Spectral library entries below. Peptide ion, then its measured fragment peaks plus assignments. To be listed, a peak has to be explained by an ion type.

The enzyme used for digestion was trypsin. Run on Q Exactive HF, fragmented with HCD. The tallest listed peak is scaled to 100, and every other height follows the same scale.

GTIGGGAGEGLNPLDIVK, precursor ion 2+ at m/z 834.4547
• pk 147.113 100.00 y1
• pk 684.429 92.23 y6
• pk 254.150 73.84 b3-H2O
• pk 968.572 72.63 y9
• pk 129.103 70.33 y1-H2O
• pk 130.086 50.41 y1-NH3
• pk 798.471 48.93 y7
• pk 1154.640 45.95 y11
• pk 246.182 43.40 y2
• pk 496.251 36.12 b7-H2O
• pk 326.172 34.84 int PLD
• pk 1396.744 32.90 y15
• pk 359.265 32.70 y3
• pk 243.109 32.16 int GGGA
• pk 159.076 29.89 b2
• pk 325.188 29.34 int LNP
• pk 311.172 17.35 b4-H2O
• pk 474.291 17.27 y4
• pk 1225.681 17.20 y12
• pk 425.215 15.41 b6-H2O
• pk 141.066 15.38 b2-H2O
• pk 1097.614 15.28 y10
• pk 368.193 14.20 b5-H2O
• pk 440.215 14.14 int NPLD
• pk 102.056 13.51 Imm-E
• pk 439.256 13.27 int PLDI
• pk 538.323 12.09 int PLDIV
• pk 357.176 11.88 int GEGL
• pk 228.135 11.55 int IGG
Estimated probability: 0.99

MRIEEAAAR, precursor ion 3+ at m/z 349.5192
• pk 317.193 100.00 y3
• pk 175.119 80.96 y1
• pk 102.055 71.29 Imm-E
• pk 388.230 71.04 y4
• pk 246.156 56.49 y2
• pk 530.275 48.36 b4
• pk 288.149 47.80 b2
• pk 104.053 42.63 Imm-M
• pk 659.321 41.53 b5
• pk 271.122 40.84 b2-NH3
• pk 158.093 24.84 y1-NH3
• pk 115.087 21.96 int AA-CO
• pk 517.271 18.23 y5
• pk 229.130 17.71 y2-NH3
• pk 631.322 15.84 a5
• pk 502.280 14.64 a4
• pk 499.261 13.96 y5-H2O
• pk 112.087 8.39 Imm-R-NH3
• pk 730.357 8.12 b6
• pk 401.232 7.45 b3
• pk 143.082 7.34 int AA
• pk 373.238 6.93 a3
• pk 300.168 4.35 y3-NH3
Estimated probability: 0.99

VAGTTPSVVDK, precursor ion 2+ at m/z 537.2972
• pk 143.118 100.00 a2
• pk 171.113 68.51 b2
• pk 644.362 59.81 y6
• pk 903.479 48.00 y9
• pk 974.520 20.06 y10
• pk 745.409 19.47 y7
• pk 147.113 16.96 y1
• pk 228.134 14.67 b3
• pk 361.208 13.56 y3
• pk 262.139 11.68 y2
• pk 284.160 9.55 int PSV
• pk 185.092 9.18 int PS
• pk 885.465 8.77 y9-H2O
• pk 498.255 8.61 int PSVVD
• pk 130.087 8.39 y1-NH3
• pk 129.102 8.06 y1-H2O
• pk 956.497 3.81 y10-H2O
• pk 383.230 3.50 int PSVV
• pk 159.077 3.35 int GT
• pk 212.103 3.29 int AGT-H2O
• pk 846.459 3.04 y8
• pk 266.149 2.80 int PSV-H2O
• pk 157.097 2.79 int PS-CO
• pk 311.171 2.76 b4-H2O
• pk 460.277 2.75 y4
• pk 547.306 2.71 y5
• pk 412.217 2.38 b5-H2O
• pk 230.114 2.03 int AGT
• pk 695.371 1.94 b8-H2O
• pk 141.066 1.64 int GT-H2O
Estimated probability: 0.99